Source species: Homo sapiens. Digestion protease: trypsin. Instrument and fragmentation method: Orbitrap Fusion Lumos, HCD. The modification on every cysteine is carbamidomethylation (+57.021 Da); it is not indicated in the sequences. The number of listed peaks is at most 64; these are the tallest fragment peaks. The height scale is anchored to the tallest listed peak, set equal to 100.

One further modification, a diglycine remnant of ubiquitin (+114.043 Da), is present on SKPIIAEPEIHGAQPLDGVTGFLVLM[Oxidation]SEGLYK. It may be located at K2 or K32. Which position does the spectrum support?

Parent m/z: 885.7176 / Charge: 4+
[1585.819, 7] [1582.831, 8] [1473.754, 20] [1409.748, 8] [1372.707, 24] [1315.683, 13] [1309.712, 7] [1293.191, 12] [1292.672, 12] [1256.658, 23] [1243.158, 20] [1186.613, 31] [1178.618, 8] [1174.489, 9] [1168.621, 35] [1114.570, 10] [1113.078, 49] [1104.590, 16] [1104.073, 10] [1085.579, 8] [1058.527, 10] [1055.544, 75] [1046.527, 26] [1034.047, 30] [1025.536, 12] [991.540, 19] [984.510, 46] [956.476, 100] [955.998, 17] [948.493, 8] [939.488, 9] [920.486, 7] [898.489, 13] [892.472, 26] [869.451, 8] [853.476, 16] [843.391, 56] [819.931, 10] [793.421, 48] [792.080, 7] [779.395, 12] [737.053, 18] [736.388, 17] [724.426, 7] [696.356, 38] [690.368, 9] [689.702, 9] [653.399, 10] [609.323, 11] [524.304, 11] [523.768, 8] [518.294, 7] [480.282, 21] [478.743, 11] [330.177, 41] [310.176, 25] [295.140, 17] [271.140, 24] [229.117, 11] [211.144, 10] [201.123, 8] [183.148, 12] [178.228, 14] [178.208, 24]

A fit to y7 at 843.391, y8 at 956.476 and y9 at 1055.544 is obtained with K2 and not with K32. The modification lies on K2, hence SK[GG]PIIAEPEIHGAQPLDGVTGFLVLM[Oxidation]SEGLYK.

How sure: confident, 99%
Interpreted peaks:
y2: 310.176
y4: 480.282
y5: 609.323
y6: 696.356
y7: 843.391
y8: 956.476
y8 2+: 478.743
y9: 1055.544
y10: 1168.621
y11: 1315.683
y12: 1372.707
y13: 1473.754
y26 3+: 939.488
b2: 330.177
b5: 653.399
b6: 724.426
b7: 853.476
b14: 1585.819
b14 2+: 793.421
b16 2+: 898.489
b17 2+: 955.998
b18 2+: 984.510
b19 2+: 1034.047
b19 3+: 689.702
b21 2+: 1113.078
b22 2+: 1186.613
b23 2+: 1243.158
y7-CH4SO: 779.395
y8-CH4SO: 892.472
y9-CH4SO: 991.540
y17-H2O 2+: 920.486
b19-NH3 2+: 1025.536
b21-H2O 2+: 1104.073
PI-CO internal: 183.148
VT internal: 201.123
PI internal: 211.144
LD internal: 229.117
PIIAE internal: 524.304